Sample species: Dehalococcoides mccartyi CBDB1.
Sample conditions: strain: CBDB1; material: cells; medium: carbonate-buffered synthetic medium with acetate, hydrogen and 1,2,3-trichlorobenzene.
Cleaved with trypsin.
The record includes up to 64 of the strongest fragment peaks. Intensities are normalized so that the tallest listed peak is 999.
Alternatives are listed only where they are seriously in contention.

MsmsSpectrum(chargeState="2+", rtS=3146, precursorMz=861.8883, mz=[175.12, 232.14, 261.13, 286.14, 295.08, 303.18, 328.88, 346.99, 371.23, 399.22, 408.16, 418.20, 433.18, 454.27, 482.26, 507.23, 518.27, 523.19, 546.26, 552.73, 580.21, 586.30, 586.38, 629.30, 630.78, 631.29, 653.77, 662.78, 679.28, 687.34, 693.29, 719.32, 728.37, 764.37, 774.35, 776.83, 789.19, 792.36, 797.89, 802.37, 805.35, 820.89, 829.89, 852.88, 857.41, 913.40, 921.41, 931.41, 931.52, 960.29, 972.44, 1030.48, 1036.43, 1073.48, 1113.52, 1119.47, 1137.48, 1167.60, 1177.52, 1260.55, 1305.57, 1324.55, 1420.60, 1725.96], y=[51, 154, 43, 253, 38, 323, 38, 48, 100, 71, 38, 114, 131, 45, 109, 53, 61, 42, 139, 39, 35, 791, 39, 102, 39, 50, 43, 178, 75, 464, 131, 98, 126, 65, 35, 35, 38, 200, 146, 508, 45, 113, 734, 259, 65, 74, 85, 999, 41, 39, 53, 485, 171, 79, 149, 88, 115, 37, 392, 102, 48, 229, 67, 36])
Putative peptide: IGDLM[Oxidation]M[Oxidation]VEDTPADAGR [confident]
Elemental formula: C69H115N19O28S2; Error: +1.2 ppm; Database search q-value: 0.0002; Source protein: Transcription termination/antitermination protein NusA (nusA, A0A916KMJ6); Neutral mass: 1721.762 Da
Annotation: 175.12: y1, 232.14: y2, 261.13: internal LM[Oxidation], 286.14: b3, 295.08: internal M[Oxidation]M[Oxidation], 303.18: y3, 371.23: a4, 399.22: b4, 408.16: internal LM[Oxidation]M[Oxidation], 418.20: y4, 433.18: internal GDLM[Oxidation], 482.26: b5-64, 507.23: y10-17^2, 518.27: a5, 523.19: internal DLM[Oxidation]M[Oxidation], 546.26: b5, 586.30: y6, 629.30: b6-64, 630.78: y12-64^2, 631.29: y12-64^2 M+1, 653.77: y12-18^2, 662.78: y12^2, 687.34: y7, 693.29: b6, 719.32: y13^2, 728.37: b7-64, 764.37: a7, 774.35: b7-18, 776.83: y14^2, 792.36: b7, 802.37: y8, 805.35: y15^2, 829.89: p-64^2, 852.88: p-18^2, 857.41: b8-64, 913.40: y9-18, 921.41: b8, 931.41: y9, 972.44: b9-64, 1030.48: y10, 1036.43: b9, 1073.48: b10-64, 1113.52: y11-64, 1119.47: b10-18, 1137.48: b10, 1177.52: y11, 1260.55: y12-64, 1305.57: b12, 1324.55: y12, 1420.60: b13